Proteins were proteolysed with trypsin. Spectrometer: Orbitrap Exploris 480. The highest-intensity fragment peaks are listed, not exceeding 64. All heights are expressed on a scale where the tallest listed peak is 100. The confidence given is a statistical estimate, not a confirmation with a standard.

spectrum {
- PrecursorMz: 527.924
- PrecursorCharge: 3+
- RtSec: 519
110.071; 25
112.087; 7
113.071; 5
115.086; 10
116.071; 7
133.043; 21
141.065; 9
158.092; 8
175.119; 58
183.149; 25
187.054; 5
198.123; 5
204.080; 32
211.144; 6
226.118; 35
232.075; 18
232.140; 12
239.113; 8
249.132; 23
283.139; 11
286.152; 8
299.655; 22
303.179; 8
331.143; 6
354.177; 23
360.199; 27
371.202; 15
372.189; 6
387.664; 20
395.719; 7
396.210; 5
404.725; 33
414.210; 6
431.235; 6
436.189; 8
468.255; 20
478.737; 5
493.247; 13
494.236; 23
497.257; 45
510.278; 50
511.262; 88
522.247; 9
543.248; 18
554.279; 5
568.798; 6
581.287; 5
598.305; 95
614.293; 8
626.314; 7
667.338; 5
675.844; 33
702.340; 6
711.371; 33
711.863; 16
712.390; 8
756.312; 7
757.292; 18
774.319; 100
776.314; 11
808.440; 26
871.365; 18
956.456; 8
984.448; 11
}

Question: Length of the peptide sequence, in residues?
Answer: It has 14 residues.

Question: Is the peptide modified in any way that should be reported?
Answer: Yes, it has carbamidomethylation on C1.

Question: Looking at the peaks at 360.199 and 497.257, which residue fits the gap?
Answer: The step is 137.058; histidine (H) has residue mass 137.059 and matches it.

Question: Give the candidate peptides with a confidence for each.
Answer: C[Carbamidomethyl]AVDRGDPITHQGR (high, 99%)

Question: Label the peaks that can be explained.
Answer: 110.071 imm H | 112.087 imm R-NH3 | 133.043 a1 | 158.092 y1-NH3 | 175.119 y1 | 183.149 int(PI-CO) | 204.080 a2 | 211.144 int(PI) | 232.075 b2 | 232.140 y2 | 239.113 int(TH) | 249.132 y4^2+ | 299.655 y5^2+ | 331.143 b3 | 360.199 y3 | 371.202 int(VDR) | 387.664 b7^2+ | 395.719 y7-H2O^2+ | 396.210 y7-NH3^2+ | 404.725 y7^2+ | 436.189 b8^2+ | 497.257 y4 | 522.247 parent-NH3^3+ | 568.798 y10^2+ | 598.305 y5 | 626.314 y11^2+ | 667.338 y12-NH3^2+ | 675.844 y12^2+ | 711.371 y13^2+ | 756.312 b7-H2O | 757.292 b7-NH3 | 774.319 b7 | 808.440 y7 | 871.365 b8 | 956.456 a9 | 984.448 b9

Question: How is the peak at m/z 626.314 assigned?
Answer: Assignment for m/z 626.314: y11^2+, i.e. the last 11 residues (DRGDPITHQGR), charge 2+.

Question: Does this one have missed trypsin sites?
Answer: After R5; 1 in total.

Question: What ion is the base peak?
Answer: The peak at m/z 774.319 is b7: the first 7 residues (CAVDRGD), charge 1+.